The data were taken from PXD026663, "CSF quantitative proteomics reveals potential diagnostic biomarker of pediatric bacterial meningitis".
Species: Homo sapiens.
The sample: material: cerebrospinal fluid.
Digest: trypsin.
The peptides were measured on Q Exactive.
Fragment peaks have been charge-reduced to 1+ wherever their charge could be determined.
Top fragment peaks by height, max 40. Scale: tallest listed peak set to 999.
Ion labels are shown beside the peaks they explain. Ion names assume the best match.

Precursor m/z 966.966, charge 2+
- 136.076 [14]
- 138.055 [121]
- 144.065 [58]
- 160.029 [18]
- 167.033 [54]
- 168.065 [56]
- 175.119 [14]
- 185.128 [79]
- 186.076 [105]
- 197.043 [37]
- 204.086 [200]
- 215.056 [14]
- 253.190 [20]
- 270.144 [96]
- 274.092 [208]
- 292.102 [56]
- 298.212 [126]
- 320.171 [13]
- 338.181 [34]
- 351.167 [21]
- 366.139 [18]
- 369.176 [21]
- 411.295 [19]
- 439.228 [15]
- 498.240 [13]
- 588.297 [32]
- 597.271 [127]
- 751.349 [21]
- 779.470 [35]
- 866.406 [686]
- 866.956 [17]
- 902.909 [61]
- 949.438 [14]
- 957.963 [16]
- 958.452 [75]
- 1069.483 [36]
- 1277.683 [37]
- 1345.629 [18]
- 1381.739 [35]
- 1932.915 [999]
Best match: not identified
Neutral mass: 1931.917 Da